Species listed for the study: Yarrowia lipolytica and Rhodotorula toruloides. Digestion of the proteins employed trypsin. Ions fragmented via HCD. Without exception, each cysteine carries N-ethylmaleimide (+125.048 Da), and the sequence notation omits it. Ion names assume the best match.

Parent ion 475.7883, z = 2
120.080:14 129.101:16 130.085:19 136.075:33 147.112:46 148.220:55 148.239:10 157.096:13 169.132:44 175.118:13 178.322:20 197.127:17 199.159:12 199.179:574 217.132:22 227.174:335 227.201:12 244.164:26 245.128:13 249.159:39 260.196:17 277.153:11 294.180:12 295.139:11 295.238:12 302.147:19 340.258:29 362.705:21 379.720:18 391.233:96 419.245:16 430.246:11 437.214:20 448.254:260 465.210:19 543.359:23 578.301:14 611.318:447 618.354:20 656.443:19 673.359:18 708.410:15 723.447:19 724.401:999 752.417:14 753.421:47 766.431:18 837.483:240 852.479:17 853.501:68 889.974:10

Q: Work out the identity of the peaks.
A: 147.112 is y1 +K | 294.180 is y2 +F | 391.233 is y3 +P | 448.254 is y4 +G | 611.318 is y5 +Y | 724.401 is y6 +I | 362.705 is y6^2 | 837.483 is y7 +L | 419.245 is y7^2 | 227.174 is b2 +LL | 340.258 is b3 +I | 129.101 is y1-H2O | 130.085 is y1-NH3 | 277.153 is y2-NH3 | 430.246 is y4-H2O | 199.179 is a2 | 217.132 is PF-CO internal | 245.128 is PF internal | 302.147 is GPF internal | 465.210 is YGPF internal | 120.080 is imm. F | 136.075 is imm. Y

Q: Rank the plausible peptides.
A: LLIYGPFK
Confidence: high

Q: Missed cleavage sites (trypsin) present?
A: None were missed.

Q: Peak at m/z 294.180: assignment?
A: The signal at m/z 294.180 is annotated y2: the last 2 residues (FK), charge 1+.

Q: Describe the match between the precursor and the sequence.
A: Calculation gives m/z 475.7891, hence an error of -1.7 ppm.